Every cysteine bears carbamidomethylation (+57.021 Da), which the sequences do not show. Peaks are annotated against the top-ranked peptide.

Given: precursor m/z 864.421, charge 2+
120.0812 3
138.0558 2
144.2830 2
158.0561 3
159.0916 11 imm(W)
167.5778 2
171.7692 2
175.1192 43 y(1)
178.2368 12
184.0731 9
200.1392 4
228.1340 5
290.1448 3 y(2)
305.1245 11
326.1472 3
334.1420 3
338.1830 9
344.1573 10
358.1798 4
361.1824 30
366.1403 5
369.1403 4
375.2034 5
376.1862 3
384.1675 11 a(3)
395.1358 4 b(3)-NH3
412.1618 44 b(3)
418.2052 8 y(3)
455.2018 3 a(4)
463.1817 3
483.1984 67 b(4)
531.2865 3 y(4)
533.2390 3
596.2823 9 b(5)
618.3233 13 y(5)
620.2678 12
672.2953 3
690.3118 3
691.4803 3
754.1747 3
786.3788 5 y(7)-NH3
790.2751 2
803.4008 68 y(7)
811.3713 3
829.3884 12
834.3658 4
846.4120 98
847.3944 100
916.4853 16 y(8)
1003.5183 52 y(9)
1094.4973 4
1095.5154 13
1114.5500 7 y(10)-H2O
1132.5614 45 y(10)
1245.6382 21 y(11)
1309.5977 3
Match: [-17.0265]-QNWALESIGQSLQDR
Posterior probability: 99%
Modified residues: cyclisation to pyroglutamate on the N-terminus
Elemental formula: C74H114N22O26
Calculated mass: 1726.8275 Da
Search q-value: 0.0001
Source protein: 2-(3-amino-3-carboxypropyl)histidine synthase subunit 2 (LOC113496665, A0A7E5VTW6)
Protein positions: 412-426
Taxon: Trichoplusia ni
Precursor neutral mass: 1726.827 Da
Order not shown by the fragments: Q1-W3, G9-Q10

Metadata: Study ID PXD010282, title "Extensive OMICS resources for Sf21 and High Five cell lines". Organisms in this study: Spodoptera frugiperda and Trichoplusia ni. Protease used: trypsin. These are deconvoluted peaks, so an ion of higher charge, the precursor included, can appear at its 1+ m/z.